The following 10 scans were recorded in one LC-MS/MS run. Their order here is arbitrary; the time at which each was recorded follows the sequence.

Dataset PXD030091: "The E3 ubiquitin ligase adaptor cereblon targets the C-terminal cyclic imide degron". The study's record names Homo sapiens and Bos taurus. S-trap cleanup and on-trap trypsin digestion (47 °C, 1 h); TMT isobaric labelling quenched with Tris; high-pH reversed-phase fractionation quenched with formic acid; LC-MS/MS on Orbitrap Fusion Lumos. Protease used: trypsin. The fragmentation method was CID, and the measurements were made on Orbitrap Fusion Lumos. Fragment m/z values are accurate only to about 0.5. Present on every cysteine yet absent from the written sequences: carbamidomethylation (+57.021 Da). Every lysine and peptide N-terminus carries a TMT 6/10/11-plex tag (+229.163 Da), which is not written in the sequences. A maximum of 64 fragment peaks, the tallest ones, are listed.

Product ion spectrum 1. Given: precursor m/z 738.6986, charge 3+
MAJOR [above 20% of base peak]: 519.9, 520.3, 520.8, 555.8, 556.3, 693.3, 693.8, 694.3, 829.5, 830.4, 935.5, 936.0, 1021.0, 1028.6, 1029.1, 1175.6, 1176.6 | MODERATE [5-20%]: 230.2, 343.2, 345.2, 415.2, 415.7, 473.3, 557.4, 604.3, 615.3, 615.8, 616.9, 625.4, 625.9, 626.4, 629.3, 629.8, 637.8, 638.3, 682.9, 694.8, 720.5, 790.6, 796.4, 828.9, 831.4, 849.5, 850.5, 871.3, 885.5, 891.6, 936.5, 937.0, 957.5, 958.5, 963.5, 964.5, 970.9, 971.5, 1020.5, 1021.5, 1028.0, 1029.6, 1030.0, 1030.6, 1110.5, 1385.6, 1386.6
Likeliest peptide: HWNEWGAFQPQMQAVR (confidence 99%)
Peak labels:
y3: 345.2
y4: 473.3
y5: 604.3
y7: 829.5
y7^2: 415.2
y8: 957.5
y10: 1175.6
b4: 796.4
b6^2: 520.3
b7: 1110.5
b7^2: 555.8
b8^2: 629.3
b9: 1385.6
b9^2: 693.3
b12^2: 871.3
b13^2: 935.5
b14^2: 970.9
b15^2: 1021.0
y7 M+1: 830.4
y8 M+1: 958.5
y10 M+1: 1176.6
b9 M+1: 1386.6
Retention time: 74.9 min

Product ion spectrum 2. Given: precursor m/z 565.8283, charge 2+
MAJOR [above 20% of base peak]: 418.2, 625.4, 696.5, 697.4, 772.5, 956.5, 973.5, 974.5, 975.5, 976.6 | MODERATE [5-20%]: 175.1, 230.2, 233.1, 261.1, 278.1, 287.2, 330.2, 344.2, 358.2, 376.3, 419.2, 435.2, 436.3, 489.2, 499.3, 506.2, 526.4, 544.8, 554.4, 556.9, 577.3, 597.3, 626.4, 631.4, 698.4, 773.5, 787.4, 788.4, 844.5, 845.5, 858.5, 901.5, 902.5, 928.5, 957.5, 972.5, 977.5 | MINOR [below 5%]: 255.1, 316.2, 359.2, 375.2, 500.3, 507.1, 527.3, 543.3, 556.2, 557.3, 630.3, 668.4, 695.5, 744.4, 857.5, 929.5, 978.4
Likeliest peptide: GGPLAAPYR (confidence 99%)
Peak labels:
y1: 175.1
y3: 435.2
y4: 506.2
y5: 577.3
y7: 787.4
y8: 844.5
b1: 287.2
b2: 344.2
b4: 554.4
b5: 625.4
b6: 696.5
b8: 956.5
y3-NH3: 418.2
y4-NH3: 489.2
a2: 316.2
a4: 526.4
a6: 668.4
a8: 928.5
p-H2O^2: 556.9
y3-NH3 M+1: 419.2
y4 M+1: 507.1
b5 M+1: 626.4
b6 M+1: 697.4
y7 M+1: 788.4
y8 M+1: 845.5
b8 M+1: 957.5
Retention time: 45.2 min

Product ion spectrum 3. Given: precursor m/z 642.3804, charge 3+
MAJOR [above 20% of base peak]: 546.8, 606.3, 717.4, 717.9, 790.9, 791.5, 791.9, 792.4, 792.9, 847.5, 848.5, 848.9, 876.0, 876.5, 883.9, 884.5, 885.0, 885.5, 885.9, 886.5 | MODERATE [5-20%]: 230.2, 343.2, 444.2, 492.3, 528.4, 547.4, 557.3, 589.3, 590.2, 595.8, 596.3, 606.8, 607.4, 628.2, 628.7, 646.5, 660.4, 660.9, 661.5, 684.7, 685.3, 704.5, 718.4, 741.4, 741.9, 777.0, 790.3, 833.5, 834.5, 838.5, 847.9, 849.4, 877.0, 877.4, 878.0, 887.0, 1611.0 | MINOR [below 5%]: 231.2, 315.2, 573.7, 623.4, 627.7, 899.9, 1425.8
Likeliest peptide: ITIFEKENFIGR (confidence 99%)
Peak labels:
y4: 492.3
y5: 606.3
y7^2: 546.8
y9^2: 684.7
y10^2: 741.4
y11^2: 791.9
y11^3: 528.4
b1: 343.2
b2: 444.2
b3: 557.3
b4: 704.5
b5: 833.5
b6^2: 595.8
b7^2: 660.4
b8^2: 717.4
b9^2: 790.9
b10^2: 847.5
b11^2: 876.5
y5-NH3: 589.3
b10-H2O^2: 838.5
a1: 315.2
b5 M+1: 834.5
Retention time: 88.9 min

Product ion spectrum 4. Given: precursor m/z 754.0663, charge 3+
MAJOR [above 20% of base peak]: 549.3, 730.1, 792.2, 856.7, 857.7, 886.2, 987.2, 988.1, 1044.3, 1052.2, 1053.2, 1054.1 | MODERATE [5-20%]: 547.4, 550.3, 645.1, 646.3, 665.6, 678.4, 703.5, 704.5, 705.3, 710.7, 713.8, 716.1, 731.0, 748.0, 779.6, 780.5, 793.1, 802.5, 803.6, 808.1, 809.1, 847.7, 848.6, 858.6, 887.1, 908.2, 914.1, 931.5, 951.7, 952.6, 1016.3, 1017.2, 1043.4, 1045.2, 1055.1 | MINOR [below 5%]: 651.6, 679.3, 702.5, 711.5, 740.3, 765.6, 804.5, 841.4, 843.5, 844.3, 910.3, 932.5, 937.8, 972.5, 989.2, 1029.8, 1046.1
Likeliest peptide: GFDEYMKEVGVGMALR (confidence 99%)
Peak labels:
y5: 547.4
y7: 703.5
y8: 802.5
y9: 931.5
y10^2: 645.1
y12^2: 792.2
y13^2: 856.7
y14^2: 914.1
b3: 549.3
b4: 678.4
b5: 841.4
b6: 972.5
b7^2: 665.6
b8^2: 730.1
b9^2: 779.6
b10^2: 808.1
b12^2: 886.2
b13^2: 951.7
b14^2: 987.2
b3 M+1: 550.3
b4 M+1: 679.3
y7 M+1: 704.5
y8 M+1: 803.6
y9 M+1: 932.5
Retention time: 97.9 min

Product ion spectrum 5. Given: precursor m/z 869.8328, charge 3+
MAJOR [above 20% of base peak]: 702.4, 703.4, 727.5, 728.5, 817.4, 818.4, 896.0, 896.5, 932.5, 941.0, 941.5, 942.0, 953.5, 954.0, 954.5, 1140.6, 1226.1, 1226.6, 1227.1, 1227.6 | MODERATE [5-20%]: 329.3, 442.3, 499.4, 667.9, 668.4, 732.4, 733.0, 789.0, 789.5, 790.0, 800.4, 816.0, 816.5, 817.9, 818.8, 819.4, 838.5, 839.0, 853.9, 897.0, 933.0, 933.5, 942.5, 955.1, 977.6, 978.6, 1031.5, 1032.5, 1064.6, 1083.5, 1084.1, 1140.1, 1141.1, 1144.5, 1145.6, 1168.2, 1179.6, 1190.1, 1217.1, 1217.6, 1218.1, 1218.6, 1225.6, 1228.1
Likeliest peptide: VIGIDHIKELVDDSINNVR (confidence 99%)
Peak labels:
y6: 702.4
y7: 817.4
y8: 932.5
y9: 1031.5
y10: 1144.5
y12^2: 816.0
y14^2: 941.5
y17^2: 1083.5
y18^2: 1140.1
b1: 329.3
b2: 442.3
b3: 499.4
b5: 727.5
b7: 977.6
b8^2: 667.9
b9^2: 732.4
b10^2: 789.5
b11^2: 838.5
b12^2: 896.0
b13^2: 954.0
b18^2: 1217.6
y7-NH3: 800.4
y6 M+1: 703.4
b5 M+1: 728.5
y9 M+1: 1032.5
y10 M+1: 1145.6
Retention time: 124.6 min

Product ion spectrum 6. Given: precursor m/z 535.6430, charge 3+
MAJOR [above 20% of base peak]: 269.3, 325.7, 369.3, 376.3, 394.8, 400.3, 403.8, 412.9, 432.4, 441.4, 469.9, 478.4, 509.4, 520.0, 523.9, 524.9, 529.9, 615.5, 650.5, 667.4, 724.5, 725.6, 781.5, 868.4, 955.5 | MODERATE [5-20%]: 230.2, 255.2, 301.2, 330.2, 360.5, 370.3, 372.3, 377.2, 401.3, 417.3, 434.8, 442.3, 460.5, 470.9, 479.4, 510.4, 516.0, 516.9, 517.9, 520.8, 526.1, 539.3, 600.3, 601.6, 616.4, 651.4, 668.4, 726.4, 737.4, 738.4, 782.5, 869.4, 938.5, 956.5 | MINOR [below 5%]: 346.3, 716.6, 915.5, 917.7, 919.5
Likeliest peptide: AVHLSSGGQYK (confidence 99%)
Peak labels:
y1: 376.3
y2: 539.3
y3: 667.4
y4: 724.5
y5: 781.5
y6: 868.4
y6^2: 434.8
y7: 955.5
y7^2: 478.4
b1: 301.2
b2: 400.3
b3^2: 269.3
b4: 650.5
b4^2: 325.7
b5: 737.4
b5^2: 369.3
b6^2: 412.9
b7^2: 441.4
b8^2: 469.9
b10^2: 615.5
b5-H2O^2: 360.5
b6-H2O^2: 403.8
b7-H2O^2: 432.4
a2: 372.3
a3: 509.4
p-H2O^3: 529.9
y1 M+1: 377.2
b2 M+1: 401.3
b4 M+1: 651.4
y3 M+1: 668.4
y4 M+1: 725.6
b5 M+1: 738.4
y5 M+1: 782.5
y6 M+1: 869.4
y7 M+1: 956.5
Retention time: 42.8 min

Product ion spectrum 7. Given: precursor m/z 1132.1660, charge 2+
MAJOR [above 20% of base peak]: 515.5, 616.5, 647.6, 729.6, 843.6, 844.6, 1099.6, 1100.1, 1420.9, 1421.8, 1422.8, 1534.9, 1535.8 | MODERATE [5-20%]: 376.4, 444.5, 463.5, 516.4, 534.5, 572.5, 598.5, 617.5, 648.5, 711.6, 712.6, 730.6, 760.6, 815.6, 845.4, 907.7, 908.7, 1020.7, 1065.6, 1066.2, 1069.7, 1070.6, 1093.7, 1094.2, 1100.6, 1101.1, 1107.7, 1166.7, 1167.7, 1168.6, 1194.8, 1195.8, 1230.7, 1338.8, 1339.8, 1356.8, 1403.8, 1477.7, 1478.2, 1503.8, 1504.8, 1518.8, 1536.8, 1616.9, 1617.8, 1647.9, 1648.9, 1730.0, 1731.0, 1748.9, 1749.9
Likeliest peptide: TLATLNPESSLFIIASK (confidence 99%)
Peak labels:
y1: 376.4
y2: 463.5
y3: 534.5
y4: 647.6
y5: 760.6
y6: 907.7
y7: 1020.7
y8: 1107.7
y9: 1194.8
y11: 1420.9
y12: 1534.9
y13: 1647.9
b2: 444.5
b3: 515.5
b4: 616.5
b5: 729.6
b6: 843.6
b8: 1069.7
b11: 1356.8
b12: 1503.8
b13: 1616.9
b14: 1730.0
y11-NH3: 1403.8
b4-H2O: 598.5
b5-H2O: 711.6
b11-H2O: 1338.8
b4 M+1: 617.5
y4 M+1: 648.5
b5 M+1: 730.6
b6 M+1: 844.6
y6 M+1: 908.7
b8 M+1: 1070.6
y9 M+1: 1195.8
y11 M+1: 1421.8
b12 M+1: 1504.8
y12 M+1: 1535.8
b13 M+1: 1617.8
y13 M+1: 1648.9
Retention time: 128.0 min

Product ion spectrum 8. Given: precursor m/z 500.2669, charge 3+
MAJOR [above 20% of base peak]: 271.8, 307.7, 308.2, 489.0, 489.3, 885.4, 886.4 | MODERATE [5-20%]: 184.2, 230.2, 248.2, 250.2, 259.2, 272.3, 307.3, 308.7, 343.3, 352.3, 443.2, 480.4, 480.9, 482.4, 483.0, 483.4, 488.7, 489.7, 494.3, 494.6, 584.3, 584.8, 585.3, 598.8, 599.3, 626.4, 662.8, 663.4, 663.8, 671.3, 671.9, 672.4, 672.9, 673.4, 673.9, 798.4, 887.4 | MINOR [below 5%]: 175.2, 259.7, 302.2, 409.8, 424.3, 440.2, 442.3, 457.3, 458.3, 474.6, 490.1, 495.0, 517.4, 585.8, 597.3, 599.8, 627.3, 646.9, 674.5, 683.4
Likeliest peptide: IRDMQWHQR (confidence 98%)
Peak labels:
y1: 175.2
y3: 440.2
y4: 626.4
y6: 885.4
y6^2: 443.2
b1: 343.3
b3^2: 307.7
b7^2: 598.8
b8^2: 662.8
b2-NH3: 482.4
b3-NH3: 597.3
y6 M+1: 886.4
Retention time: 41.8 min

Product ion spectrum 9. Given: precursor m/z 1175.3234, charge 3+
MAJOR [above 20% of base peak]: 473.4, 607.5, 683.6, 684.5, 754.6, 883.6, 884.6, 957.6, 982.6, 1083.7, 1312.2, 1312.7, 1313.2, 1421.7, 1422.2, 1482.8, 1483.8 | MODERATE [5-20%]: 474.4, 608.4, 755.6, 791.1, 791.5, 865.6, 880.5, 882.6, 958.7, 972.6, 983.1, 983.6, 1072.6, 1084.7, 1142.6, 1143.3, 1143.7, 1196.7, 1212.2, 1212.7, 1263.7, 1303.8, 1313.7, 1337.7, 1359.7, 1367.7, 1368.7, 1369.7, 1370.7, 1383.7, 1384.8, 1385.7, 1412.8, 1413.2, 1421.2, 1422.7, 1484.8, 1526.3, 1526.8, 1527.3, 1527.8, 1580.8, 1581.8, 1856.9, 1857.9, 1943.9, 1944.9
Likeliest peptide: YTLPPGVDPTLVSSSLSPEGTLTVEAPLPK (confidence 99%)
Peak labels:
y2: 473.4
y4: 683.6
y5: 754.6
y6: 883.6
y7: 982.6
y8: 1083.7
y9: 1196.7
y13: 1580.8
y13^2: 791.1
b3: 607.5
b7: 957.6
b8: 1072.6
b11: 1383.7
b12: 1482.8
b16: 1856.9
b17: 1943.9
b17^2: 972.6
b25^2: 1385.7
b26^2: 1421.7
b28^2: 1526.8
y6-H2O: 865.6
b22-H2O^2: 1212.2
b24-H2O^2: 1312.2
y2 M+1: 474.4
b3 M+1: 608.4
y4 M+1: 684.5
y5 M+1: 755.6
y6 M+1: 884.6
b7 M+1: 958.7
y8 M+1: 1084.7
b11 M+1: 1384.8
y13 M+1: 1581.8
b16 M+1: 1857.9
b17 M+1: 1944.9
Retention time: 124.0 min

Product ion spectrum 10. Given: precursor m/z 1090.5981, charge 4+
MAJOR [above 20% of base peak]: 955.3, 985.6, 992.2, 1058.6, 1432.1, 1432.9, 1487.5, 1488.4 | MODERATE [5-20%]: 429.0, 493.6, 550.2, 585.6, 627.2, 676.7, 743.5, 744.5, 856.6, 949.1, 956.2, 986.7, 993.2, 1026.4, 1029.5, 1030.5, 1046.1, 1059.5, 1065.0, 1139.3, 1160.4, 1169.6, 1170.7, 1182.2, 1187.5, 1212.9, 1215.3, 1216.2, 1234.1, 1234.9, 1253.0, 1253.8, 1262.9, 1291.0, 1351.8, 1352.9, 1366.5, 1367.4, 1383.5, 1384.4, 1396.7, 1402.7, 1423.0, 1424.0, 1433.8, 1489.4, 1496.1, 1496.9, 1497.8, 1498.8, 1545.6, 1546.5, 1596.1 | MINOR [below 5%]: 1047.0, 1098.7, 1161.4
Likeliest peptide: LNATNIELATVQPGQNFHMFTKEELEEVIKDI (confidence 90%)
Peak labels:
y8: 1187.5
y13^2: 1026.4
y15^2: 1160.4
y17^2: 1291.0
y19^2: 1383.5
y20^2: 1432.1
y20^3: 955.3
y21^2: 1496.1
y22^2: 1545.6
y23^2: 1596.1
b5: 743.5
b6: 856.6
b7: 985.6
b7^2: 493.6
b8: 1098.7
b9: 1169.6
b27^3: 1182.2
b28^3: 1215.3
b29^3: 1253.0
b11-H2O: 1351.8
b24^3 or y23-H2O^3: 1058.6
b5 M+1: 744.5
b7 M+1: 986.7
Retention time: 152.5 min